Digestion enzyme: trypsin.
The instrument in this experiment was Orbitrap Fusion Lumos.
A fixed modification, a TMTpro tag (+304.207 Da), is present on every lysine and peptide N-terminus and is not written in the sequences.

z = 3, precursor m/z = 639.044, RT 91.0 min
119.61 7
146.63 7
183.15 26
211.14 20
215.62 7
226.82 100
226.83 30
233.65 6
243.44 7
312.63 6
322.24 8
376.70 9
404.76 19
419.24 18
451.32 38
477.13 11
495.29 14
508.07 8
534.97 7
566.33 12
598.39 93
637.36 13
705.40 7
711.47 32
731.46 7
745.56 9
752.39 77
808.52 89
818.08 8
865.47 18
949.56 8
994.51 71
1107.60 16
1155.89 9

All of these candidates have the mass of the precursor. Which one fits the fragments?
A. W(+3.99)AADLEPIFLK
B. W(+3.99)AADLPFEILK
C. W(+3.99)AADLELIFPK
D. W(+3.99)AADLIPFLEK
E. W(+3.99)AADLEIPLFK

E (W(+3.99)AADLEIPLFK).

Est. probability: 90%
Annotation: int. IP-CO (183.15) | int. IP (211.14) | y4²⁺ (404.76) | y1 (451.32) | b1 (495.29) | b2 (566.33) | y2 (598.39) | b3 (637.36) | y3 (711.47) | b4 (752.39) | y4 (808.52) | b5 (865.47) | b6 (994.51) | b7 (1107.60)